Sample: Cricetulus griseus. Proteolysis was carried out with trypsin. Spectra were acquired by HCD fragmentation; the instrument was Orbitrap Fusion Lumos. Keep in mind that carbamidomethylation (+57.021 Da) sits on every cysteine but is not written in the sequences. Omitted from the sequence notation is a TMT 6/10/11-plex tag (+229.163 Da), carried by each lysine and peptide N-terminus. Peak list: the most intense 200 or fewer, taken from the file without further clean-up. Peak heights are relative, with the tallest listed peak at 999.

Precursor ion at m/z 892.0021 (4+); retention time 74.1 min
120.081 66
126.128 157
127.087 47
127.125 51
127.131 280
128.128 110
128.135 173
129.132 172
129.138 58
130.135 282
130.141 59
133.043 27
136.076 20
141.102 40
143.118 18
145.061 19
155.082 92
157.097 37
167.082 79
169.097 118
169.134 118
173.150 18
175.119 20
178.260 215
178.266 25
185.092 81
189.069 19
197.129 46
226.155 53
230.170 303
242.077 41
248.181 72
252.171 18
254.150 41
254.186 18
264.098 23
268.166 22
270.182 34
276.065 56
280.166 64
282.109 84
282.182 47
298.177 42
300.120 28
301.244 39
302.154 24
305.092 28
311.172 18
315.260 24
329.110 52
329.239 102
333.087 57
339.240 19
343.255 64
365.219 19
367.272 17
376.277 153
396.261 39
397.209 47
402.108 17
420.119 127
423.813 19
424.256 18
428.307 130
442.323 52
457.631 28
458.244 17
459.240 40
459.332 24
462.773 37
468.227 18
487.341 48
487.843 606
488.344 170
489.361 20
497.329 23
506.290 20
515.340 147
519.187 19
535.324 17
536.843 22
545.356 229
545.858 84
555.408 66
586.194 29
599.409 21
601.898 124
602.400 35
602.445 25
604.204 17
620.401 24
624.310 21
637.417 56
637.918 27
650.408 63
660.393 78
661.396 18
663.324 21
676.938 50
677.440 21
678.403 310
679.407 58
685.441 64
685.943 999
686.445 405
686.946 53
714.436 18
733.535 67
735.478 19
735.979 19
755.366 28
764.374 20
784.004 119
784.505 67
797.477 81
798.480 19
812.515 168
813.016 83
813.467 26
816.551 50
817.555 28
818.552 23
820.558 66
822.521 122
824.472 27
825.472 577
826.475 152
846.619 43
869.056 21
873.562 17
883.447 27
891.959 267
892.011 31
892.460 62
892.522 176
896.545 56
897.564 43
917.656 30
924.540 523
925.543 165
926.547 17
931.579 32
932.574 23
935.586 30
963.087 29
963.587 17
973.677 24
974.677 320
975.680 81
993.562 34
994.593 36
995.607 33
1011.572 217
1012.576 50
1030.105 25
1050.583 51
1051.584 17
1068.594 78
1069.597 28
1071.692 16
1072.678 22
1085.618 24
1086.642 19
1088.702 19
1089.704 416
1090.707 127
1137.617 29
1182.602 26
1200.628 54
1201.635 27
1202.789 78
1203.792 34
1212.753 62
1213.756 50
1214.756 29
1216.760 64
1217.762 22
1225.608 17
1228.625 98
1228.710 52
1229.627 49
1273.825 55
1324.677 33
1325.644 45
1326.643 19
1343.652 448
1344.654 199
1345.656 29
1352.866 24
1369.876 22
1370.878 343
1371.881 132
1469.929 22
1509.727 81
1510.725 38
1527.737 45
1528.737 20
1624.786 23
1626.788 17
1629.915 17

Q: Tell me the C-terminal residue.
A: Lysine [K].

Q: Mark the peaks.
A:
* 685.943 = y9^2
* 487.843 = y5^2
* 825.472 = b5
* 924.540 = b6
* 1343.652 = b10
* 1089.704 = y6
* 686.445 = y9^2 isotope
* 1370.878 = y9
* 974.677 = y5
* 678.403 = b4
* 230.170 = intact tag
* 130.135 = reporter ion
* 127.131 = reporter ion
* 545.356 = y6^2
* 1011.572 = b7
* 1344.654 = b10 isotope
* 128.135 = reporter ion
* 129.132 = reporter ion
* 488.344 = y5^2 isotope
* 812.515 = y12^2
* 925.543 = b6 isotope
* 126.128 = reporter ion
* 376.277 = y1
* 826.475 = b5 isotope
* 515.340 = b3
* 1371.881 = y9 isotope
* 428.307 = b2
* 420.119 = int SGCD
* 1090.707 = y6 isotope
* 601.898 = y7^2
* 784.004 = y11^2
* 169.097 = int PA
* 169.134 = int PV-CO
* 128.128 = reporter ion
* 329.239 = b1
* 1228.625 = b9
* 155.082 = int GP
* 545.858 = y6^2 isotope
* 282.109 = int DPS-H2O
* 813.016 = y12^2 isotope
* 797.477 = a5
* 975.680 = y5 isotope
* 1509.727 = b12-H2O
* 185.092 = int PS
* 167.082 = int PS-H2O
* 1202.789 = y7
* 660.393 = b4-H2O
* 1068.594 = b8
* 733.535 = y2
* 784.505 = y11^2 isotope
* 120.081 = immonium F
* 280.166 = int PSI-H2O
* 650.408 = a4
* 130.141 = reporter ion
* 679.407 = b4 isotope
* 129.138 = reporter ion
* 333.087 = int GCD
* 896.545 = a6
* 276.065 = int CD
* 637.417 = y8^2
* 1273.825 = y8
* 1200.628 = a9
* 686.946 = y9^2 2nd isotope
* 127.125 = reporter ion
* 1050.583 = b8-H2O
* 1012.576 = b7 isotope
* 1229.627 = b9 isotope
* 487.341 = a3
* 127.087 = int GP-CO
* 282.182 = int PAI
* 397.209 = int PAIN[Deamidated]
* 197.129 = int PV
* 1325.644 = b10-H2O
* 1527.737 = b12
* 897.564 = y14^2
* 846.619 = y3
* 298.177 = int PSI
* 254.150 = int GPV
* 141.102 = int PA-CO
* 301.244 = a1
* 1510.725 = b12-H2O isotope
* 157.097 = int PS-CO
* 602.400 = y7^2 isotope
* 993.562 = b7-H2O
* 1203.792 = y7 isotope
* 917.656 = y4
* 963.087 = y15^2
* 1345.656 = b10 2nd isotope
* 305.092 = int SGC
* 457.631 = y9^3
* 1069.597 = b8 isotope
* 300.120 = int DPS
* 637.918 = y8^2 isotope
* 1201.635 = a9 isotope
* 133.043 = immonium C(cam)
* 302.154 = int IMG
* 459.332 = y4^2
* 497.329 = b3-H2O
* 268.166 = int IGP
* 1072.678 = y6-NH3
* 536.843 = y6-NH3^2
* 869.056 = y13^2
* 599.409 = int GALK
* 136.076 = immonium Y
* 1528.737 = b12 isotope
* 423.813 = y3^2
* 145.061 = int SG
* 735.478 = y10^2
* 798.480 = a5 isotope
* 365.219 = int PVPA
* 735.979 = y10^2 isotope
* 1326.643 = b10-H2O isotope
* 189.069 = int MG
* 661.396 = b4-H2O isotope
* 963.587 = y15^2 isotope
* 1051.584 = b8-H2O isotope
* 367.272 = y2^2
* 926.547 = b6 2nd isotope

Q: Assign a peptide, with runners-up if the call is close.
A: VVSYFVSGCDPSIMGIGPVPAIN[Deamidated]GALKK
ID confidence: 99%

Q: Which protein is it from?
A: Unconventional myosin-Vb (I79_013090, G3HQI8), residues 1891 to 1918; number of other genes with the same peptide: 1.

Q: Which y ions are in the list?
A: y1, y2, y3, y4, y5, y6, y7, y8, y9, y10, y11, y12, y13, y14 and y15.

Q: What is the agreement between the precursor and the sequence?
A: The calculated value is m/z 891.9999, and the resulting error is +2.5 ppm.